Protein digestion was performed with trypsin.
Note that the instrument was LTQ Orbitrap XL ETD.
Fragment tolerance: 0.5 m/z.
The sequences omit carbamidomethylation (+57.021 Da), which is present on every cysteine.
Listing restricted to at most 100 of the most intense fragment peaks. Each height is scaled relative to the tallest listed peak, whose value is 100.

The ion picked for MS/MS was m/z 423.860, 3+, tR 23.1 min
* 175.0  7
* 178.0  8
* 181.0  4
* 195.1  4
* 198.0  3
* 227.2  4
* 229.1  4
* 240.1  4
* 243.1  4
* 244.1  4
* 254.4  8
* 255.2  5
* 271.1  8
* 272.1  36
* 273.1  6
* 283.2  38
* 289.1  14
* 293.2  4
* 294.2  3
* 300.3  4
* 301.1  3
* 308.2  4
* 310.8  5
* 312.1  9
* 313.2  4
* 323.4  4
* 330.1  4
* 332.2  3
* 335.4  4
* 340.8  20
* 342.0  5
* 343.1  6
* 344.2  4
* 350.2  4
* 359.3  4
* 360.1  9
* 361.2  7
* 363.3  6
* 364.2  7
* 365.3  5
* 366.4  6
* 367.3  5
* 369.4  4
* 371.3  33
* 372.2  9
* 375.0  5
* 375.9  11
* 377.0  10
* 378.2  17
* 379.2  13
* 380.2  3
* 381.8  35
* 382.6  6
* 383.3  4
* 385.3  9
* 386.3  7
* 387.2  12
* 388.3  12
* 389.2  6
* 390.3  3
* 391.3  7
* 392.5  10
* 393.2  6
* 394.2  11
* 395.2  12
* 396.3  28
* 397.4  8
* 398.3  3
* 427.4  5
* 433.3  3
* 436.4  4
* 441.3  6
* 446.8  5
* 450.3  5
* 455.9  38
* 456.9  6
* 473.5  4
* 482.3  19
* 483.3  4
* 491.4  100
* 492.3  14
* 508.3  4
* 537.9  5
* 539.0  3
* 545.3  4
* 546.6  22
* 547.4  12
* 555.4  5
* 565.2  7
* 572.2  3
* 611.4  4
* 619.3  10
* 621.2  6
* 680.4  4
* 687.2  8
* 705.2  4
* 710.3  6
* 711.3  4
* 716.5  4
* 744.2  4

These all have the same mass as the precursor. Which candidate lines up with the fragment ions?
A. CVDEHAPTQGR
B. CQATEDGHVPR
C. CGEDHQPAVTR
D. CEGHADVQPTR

Candidate B. b and y ions matched to peaks: 7 for A, 16 for B, 6 for C and 6 for D.

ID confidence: very high
Labelled peaks: y(1) = 175.0; y(2) = 272.1; y(3) = 371.3; y(4) = 508.3; y(5) = 565.2; y(5)^2 = 283.2; y(6)^2 = 340.8; y(8)^2 = 455.9; y(9)^2 = 491.4; b(2) = 289.1; b(3) = 360.1; b(6) = 705.2; b(7)^2 = 381.8; y(3) M+1 = 372.2